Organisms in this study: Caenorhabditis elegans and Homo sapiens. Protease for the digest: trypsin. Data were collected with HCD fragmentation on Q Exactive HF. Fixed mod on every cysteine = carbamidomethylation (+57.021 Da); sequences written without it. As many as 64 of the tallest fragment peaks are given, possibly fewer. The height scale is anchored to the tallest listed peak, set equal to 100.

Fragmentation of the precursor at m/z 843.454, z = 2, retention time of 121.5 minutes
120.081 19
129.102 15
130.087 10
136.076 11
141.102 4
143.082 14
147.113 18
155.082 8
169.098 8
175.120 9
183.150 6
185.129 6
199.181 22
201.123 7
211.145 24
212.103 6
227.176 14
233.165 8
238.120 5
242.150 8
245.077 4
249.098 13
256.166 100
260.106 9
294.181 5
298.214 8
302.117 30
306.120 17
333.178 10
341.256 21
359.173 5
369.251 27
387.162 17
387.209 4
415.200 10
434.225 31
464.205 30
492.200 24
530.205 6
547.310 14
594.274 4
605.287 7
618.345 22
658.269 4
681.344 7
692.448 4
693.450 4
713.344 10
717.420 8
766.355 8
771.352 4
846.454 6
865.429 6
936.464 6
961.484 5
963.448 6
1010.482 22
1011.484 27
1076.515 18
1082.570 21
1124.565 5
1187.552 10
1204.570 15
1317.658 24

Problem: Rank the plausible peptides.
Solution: AALILQDDEVAITGEK, probability 0.99

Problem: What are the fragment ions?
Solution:
  129.102 y1-H2O
  130.087 y1-NH3
  143.082 b2
  147.113 y1
  256.166 b3
  298.214 internal ALI
  333.178 y3
  341.256 a4
  369.251 b4
  434.225 y4
  547.310 y5
  594.274 y11-NH3^2
  618.345 y6
  717.420 y7
  846.454 y8
  961.484 y9
  1076.515 y10
  1187.552 y11-NH3
  1204.570 y11
  1317.658 y12